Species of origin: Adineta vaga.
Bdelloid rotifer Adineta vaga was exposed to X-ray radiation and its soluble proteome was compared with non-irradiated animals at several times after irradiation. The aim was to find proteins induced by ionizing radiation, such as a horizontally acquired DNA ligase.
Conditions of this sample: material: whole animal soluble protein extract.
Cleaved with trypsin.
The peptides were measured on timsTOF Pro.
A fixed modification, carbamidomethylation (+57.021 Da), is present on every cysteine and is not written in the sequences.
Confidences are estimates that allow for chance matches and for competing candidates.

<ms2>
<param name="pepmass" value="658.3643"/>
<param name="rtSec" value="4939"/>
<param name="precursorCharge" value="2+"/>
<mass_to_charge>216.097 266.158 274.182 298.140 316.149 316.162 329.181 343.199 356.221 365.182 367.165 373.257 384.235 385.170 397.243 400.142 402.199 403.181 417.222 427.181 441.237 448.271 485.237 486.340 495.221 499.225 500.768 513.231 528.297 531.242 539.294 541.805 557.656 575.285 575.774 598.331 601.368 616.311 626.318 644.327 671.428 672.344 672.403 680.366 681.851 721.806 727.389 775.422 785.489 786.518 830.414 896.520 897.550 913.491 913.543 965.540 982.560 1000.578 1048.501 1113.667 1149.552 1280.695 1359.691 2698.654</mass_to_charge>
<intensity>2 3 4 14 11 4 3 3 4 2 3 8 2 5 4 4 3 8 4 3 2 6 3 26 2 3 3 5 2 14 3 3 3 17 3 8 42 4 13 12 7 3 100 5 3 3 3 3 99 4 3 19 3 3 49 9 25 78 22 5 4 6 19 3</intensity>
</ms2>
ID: DSLSQLADLVVR
ID confidence: 0.99
Chemical formula: C56H98N16O20; Theoretical neutral mass: 1314.7143 Da; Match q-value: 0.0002; Precursor neutral mass: 1314.714 Da
Peak annotations:
int(SQ): 216.10
b_3-H2O: 298.14
b_3: 316.15
int(LSQ): 329.18
y_3: 373.26
b_4-H2O: 385.17
b_4: 403.18
y_8-H2O++: 448.27
y_4: 486.34
b_5-H2O: 513.23
b_5: 531.24
y_5: 601.37
b_6-H2O: 626.32
b_6: 644.33
y_6: 672.40
y_7: 785.49
y_8-NH3: 896.52
y_8: 913.54
y_9-H2O: 982.56
y_9: 1000.58
y_10: 1113.67
Further peaks fit a co-eluting peptide: AMITGAAPITPDVMHFFR (3+, m/z 659.00): b_7 616.31, y_8 1048.50, y_9 1149.55, y_11 1359.69